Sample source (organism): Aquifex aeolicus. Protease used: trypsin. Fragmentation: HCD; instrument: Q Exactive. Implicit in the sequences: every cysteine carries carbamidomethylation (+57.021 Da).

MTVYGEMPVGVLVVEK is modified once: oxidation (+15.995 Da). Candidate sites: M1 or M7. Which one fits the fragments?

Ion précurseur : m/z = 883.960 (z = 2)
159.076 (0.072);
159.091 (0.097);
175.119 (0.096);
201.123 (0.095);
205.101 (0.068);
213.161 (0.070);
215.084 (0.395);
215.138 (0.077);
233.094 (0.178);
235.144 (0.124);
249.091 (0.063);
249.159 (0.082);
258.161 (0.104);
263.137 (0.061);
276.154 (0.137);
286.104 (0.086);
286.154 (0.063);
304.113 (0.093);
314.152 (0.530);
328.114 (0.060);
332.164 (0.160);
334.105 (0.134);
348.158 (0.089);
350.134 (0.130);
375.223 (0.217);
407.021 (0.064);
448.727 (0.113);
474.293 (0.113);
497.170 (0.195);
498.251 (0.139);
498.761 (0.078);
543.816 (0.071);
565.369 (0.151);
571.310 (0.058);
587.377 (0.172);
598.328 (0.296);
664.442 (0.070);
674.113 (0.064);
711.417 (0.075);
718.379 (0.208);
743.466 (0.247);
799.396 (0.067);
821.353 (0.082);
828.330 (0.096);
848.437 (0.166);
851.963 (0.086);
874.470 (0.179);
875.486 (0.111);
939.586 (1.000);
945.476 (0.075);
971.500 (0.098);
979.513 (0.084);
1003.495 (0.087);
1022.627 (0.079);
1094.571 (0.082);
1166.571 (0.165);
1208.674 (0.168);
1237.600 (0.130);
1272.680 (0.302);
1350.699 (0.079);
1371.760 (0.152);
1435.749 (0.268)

The fragment evidence, y13++ at 718.379, y12 at 1272.680 and y13 at 1435.749, agrees with M7 but not with M1. So it is M7: MTVYGEM(+15.99)PVGVLVVEK.

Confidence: 99%
Fragment annotation: 201.123 is TV internal, 205.101 is a2, 213.161 is VL internal, 215.084 is b2-H2O, 233.094 is b2, 235.144 is VY-CO internal, 263.137 is VY internal, 276.154 is y2, 314.152 is b3-H2O, 332.164 is b3, 334.105 is GEM(+15.99) internal, 350.134 is YGE internal, 375.223 is y3, 474.293 is y4, 497.170 is YGEM(+15.99) internal, 543.816 is y10++, 565.369 is PVGVLV internal, 587.377 is y5, 718.379 is y13++, 743.466 is y7, 828.330 is b7, 851.963 is precursor-CH4SO++, 939.586 is y9, 1022.627 is y10-CH4SO, 1272.680 is y12, 1371.760 is y13-CH4SO, 1435.749 is y13